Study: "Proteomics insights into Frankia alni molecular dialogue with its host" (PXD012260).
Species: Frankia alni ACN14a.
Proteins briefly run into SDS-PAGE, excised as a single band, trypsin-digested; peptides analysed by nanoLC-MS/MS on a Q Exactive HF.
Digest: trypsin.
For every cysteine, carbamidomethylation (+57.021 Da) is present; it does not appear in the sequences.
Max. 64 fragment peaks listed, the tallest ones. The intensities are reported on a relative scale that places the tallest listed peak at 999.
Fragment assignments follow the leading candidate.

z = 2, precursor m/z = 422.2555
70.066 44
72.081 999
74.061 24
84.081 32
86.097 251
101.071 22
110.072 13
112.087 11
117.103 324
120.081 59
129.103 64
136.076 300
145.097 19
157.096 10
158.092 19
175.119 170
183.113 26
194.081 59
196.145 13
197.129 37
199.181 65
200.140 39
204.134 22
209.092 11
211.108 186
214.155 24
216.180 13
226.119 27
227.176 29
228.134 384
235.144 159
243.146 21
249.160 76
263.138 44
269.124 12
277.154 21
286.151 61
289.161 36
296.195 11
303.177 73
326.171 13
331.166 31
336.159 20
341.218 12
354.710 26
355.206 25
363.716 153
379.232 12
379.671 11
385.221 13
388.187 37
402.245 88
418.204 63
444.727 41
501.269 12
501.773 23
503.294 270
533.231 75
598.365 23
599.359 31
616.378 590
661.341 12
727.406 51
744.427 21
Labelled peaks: 72.081 (imm. V), 74.061 (imm. T), 86.097 (imm. L/I), 101.071 (imm. Q), 112.087 (imm. R-NH3), 158.092 (y1-NH3), 175.119 (y1), 200.140 (a2), 211.108 (b2-NH3), 228.134 (b2), 243.146 (y4-H2O^2), 286.151 (y2-NH3), 303.177 (y2), 341.218 (b3), 363.716 (y6-H2O^2), 385.221 (y3-NH3), 402.245 (y3), 503.294 (y4), 598.365 (y5-H2O), 616.378 (y5), 727.406 (y6-NH3)
Leading candidate: VQLTVQR (high)
Modified residues: none
Precursor mass error: -1.1 ppm
Explained intensity: 63%
Bonds covered: 5 of 6
From protein: Low molecular weight antigen MTB12-like C-terminal domain-containing protein (FRAAL1327, Q0RR36)